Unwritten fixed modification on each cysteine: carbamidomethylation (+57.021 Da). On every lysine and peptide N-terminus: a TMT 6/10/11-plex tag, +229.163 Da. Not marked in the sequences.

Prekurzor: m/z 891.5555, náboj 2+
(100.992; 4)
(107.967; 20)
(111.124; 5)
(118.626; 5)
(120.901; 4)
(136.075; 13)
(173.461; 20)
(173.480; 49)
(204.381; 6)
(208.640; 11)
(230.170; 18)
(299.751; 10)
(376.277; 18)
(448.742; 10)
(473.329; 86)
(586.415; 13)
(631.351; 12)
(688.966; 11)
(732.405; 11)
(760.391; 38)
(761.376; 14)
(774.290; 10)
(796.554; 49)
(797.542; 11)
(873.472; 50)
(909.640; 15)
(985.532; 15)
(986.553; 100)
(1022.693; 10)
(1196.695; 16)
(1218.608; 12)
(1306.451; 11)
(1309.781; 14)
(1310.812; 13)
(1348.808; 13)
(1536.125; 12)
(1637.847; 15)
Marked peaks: 376.277 -> y1 +K, 473.329 -> y2 +P, 586.415 -> y3 +L, 796.554 -> y5 +PL, 909.640 -> y6 +L, 631.351 -> b4, 760.391 -> b5 +E, 873.472 -> b6 +L, 986.553 -> b7 +L, 1196.695 -> b9 +PL, 1309.781 -> b10 +L, 230.170 -> cleaved tag
Possible identities:
1. MAAQELLPLLPK, secure
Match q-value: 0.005
Source protein: Calcium-transporting ATPase (CHLRE_12g505350v5, A0A2K3D2Z5)
Protein's organism: Chlamydomonas reinhardtii
Order not fixed by the main ion series: M1-Q4, P8-L9

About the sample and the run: This one is from Chlamydomonas reinhardtii. Conditions of this sample: material: extracellular vesicles from culture medium. Digestion protease: trypsin. Acquisition: HCD on Orbitrap Fusion.